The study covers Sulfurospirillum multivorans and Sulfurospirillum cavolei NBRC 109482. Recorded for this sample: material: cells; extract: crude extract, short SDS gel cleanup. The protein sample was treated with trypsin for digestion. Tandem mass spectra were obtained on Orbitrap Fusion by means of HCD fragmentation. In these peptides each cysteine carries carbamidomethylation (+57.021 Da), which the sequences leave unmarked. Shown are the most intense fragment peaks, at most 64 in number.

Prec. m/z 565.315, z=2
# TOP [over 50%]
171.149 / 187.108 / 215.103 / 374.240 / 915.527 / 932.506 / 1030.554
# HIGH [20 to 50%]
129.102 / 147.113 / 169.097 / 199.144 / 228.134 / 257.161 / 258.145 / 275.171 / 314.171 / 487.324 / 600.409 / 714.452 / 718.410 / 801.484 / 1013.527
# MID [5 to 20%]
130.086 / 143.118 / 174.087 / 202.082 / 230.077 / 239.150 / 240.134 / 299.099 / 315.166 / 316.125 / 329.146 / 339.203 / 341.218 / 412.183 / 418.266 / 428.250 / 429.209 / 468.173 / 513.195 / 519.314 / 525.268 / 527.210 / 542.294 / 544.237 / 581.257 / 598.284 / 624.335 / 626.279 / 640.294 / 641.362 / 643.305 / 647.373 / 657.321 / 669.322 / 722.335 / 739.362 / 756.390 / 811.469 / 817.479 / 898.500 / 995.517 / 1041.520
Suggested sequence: VDNSNLIVQK
Confidence in the match: secure, 99%
Bond coverage: 9 of 9
From protein: Formate dehydrogenase, subunit alpha FdhA (fdhA2, A0AA86E0M0)
Protein's organism: Sulfurospirillum multivorans
Precursor neutral mass: 1128.615 Da
Order not shown by the fragments: none
Peaks accounted for: y1-H2O (129.102); y1-NH3 (130.086); y1 (147.113); internal NS-CO (174.087); a2 (187.108); internal NS (202.082); b2 (215.103); internal NL (228.134); internal DN (230.077); y2-H2O (257.161); y2-NH3 (258.145); y2 (275.171); internal SNL (315.166); internal NSN (316.125); b3 (329.146); internal NLI (341.218); y3 (374.240); internal SNLI (428.250); internal NSNL (429.209); y4 (487.324); b5-NH3 (513.195); y5 (600.409); b6-NH3 (626.279); b6 (643.305); y6 (714.452); b7-NH3 (739.362); b7 (756.390); y7 (801.484); y8-NH3 (898.500); y8 (915.527); y9-NH3 (1013.527); y9 (1030.554)
Probable second peptide in the scan: VVDVAQTTAVK (2+), giving b2 (199.144); b3 (314.171); y4 (418.266); y5 (519.314); y6 (647.373); y7 (718.410); y8 (817.479); y9 (932.506)